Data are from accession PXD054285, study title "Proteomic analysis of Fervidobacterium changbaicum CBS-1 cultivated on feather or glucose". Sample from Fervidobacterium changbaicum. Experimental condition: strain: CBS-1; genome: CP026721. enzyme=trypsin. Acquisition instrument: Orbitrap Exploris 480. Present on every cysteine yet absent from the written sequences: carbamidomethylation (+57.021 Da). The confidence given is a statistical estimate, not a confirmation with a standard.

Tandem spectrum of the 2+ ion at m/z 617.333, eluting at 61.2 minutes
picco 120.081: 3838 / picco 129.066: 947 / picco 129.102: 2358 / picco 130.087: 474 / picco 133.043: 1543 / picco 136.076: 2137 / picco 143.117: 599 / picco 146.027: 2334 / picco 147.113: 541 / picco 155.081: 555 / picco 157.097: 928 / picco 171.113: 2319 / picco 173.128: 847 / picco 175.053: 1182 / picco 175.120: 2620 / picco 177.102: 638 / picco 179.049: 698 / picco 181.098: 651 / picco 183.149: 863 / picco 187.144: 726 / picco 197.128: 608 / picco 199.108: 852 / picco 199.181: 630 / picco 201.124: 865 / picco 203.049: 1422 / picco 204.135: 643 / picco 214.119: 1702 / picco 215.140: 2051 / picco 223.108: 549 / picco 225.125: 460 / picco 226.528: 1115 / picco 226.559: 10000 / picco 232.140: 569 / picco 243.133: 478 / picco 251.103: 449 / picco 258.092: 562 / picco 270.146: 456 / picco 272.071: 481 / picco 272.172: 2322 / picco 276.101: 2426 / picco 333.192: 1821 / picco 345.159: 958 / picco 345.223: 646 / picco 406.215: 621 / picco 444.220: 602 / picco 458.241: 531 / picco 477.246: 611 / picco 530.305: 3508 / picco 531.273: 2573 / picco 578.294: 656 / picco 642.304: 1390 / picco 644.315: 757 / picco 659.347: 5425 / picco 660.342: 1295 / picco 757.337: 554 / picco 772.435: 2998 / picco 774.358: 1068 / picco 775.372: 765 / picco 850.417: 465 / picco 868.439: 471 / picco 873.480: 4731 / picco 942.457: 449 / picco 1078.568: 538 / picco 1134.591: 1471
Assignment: VGGFTIEGQIGR (confident, 99%)
Modifications: none
Chemical formula: C54H88N16O17
Monoisotopic mass: 1232.6513 Da
Cleavages seen: 10 of 11
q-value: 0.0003
Measured neutral mass: 1232.651 Da
Specificity: one end was not made by the enzyme
Stretches of unproven order: G8-Q9
Fragment assignments:
picco 120.081: 3838 = F immonium / picco 129.066: 947 = ? / picco 129.102: 2358 = a2 / picco 130.087: 474 = ? / picco 133.043: 1543 = ? / picco 136.076: 2137 = ? / picco 143.117: 599 = ? / picco 146.027: 2334 = ? / picco 147.113: 541 = ? / picco 155.081: 555 = ? / picco 157.097: 928 = b2 / picco 171.113: 2319 = ? / picco 173.128: 847 = ? / picco 175.053: 1182 = ? / picco 175.120: 2620 = y1 / picco 177.102: 638 = ? / picco 179.049: 698 = ? / picco 181.098: 651 = ? / picco 183.149: 863 = ? / picco 187.144: 726 = ? / picco 197.128: 608 = ? / picco 199.108: 852 = ? / picco 199.181: 630 = ? / picco 201.124: 865 = ? / picco 203.049: 1422 = ? / picco 204.135: 643 = ? / picco 214.119: 1702 = b3 / picco 215.140: 2051 = ? / picco 223.108: 549 = ? / picco 225.125: 460 = ? / picco 226.528: 1115 = ? / picco 226.559: 10000 = ? / picco 232.140: 569 = y2 / picco 243.133: 478 = ? / picco 251.103: 449 = ? / picco 258.092: 562 = ? / picco 270.146: 456 = ? / picco 272.071: 481 = ? / picco 272.172: 2322 = ? / picco 276.101: 2426 = ? / picco 333.192: 1821 = ? / picco 345.159: 958 = ? / picco 345.223: 646 = y3 / picco 406.215: 621 = ? / picco 444.220: 602 = b5-H2O / picco 458.241: 531 = ? / picco 477.246: 611 = ? / picco 530.305: 3508 = y5 / picco 531.273: 2573 = ? / picco 578.294: 656 = ? / picco 642.304: 1390 = ? / picco 644.315: 757 = ? / picco 659.347: 5425 = y6 / picco 660.342: 1295 = ? / picco 757.337: 554 = ? / picco 772.435: 2998 = y7 / picco 774.358: 1068 = ? / picco 775.372: 765 = ? / picco 850.417: 465 = ? / picco 868.439: 471 = ? / picco 873.480: 4731 = y8 / picco 942.457: 449 = ? / picco 1078.568: 538 = ? / picco 1134.591: 1471 = y11